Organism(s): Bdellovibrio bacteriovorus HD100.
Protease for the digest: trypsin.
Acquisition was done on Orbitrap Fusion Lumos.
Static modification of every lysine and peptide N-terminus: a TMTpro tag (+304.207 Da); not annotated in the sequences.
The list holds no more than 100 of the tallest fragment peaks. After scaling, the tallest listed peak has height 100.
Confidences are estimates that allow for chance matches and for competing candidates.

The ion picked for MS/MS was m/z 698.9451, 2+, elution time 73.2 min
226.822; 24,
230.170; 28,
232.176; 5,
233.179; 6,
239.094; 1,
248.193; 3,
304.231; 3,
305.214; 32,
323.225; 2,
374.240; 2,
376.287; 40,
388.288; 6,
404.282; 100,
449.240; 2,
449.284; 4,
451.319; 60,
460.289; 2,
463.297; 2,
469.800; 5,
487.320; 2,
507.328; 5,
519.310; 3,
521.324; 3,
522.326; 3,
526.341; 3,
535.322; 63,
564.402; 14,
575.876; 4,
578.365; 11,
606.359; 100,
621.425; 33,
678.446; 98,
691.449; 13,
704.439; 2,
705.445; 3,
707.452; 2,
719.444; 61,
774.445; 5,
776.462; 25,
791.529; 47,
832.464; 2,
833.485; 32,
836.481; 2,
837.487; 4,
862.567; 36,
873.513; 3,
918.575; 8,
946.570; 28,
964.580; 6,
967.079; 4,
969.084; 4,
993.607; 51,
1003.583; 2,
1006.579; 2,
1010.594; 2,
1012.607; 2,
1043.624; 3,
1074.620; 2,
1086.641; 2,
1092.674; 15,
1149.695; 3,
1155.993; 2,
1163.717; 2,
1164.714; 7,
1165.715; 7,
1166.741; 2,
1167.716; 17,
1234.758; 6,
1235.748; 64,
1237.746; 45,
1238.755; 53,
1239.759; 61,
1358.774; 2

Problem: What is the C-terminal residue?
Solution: K (lysine).

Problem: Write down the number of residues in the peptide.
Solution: Its length is 8 residues.

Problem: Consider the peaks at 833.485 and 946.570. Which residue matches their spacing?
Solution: The peaks are 113.085 apart, matching leucine or isoleucine (L/I) with residue mass 113.084.

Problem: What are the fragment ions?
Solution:
  451.32 y1
  564.40 y2
  621.43 y3
  678.45 y4
  791.53 y5
  862.57 y6
  993.61 y7
  404.28 b1
  535.32 b2
  606.36 b3
  719.44 b4
  776.46 b5
  833.49 b6
  946.57 b7
  376.29 a1
  507.33 a2
  578.37 a3
  691.45 a4
  918.58 a7
  305.21 cleaved tag

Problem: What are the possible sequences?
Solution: VMAIGGLK, firm, 99%

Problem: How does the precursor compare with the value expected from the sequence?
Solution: By calculation the m/z is 698.9457, which means an error of -0.9 ppm.

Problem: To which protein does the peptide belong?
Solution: Lon protease (lon, Q6MH16), residues 742 to 749.

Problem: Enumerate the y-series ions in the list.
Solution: y1, y2, y3, y4, y5, y6 and y7.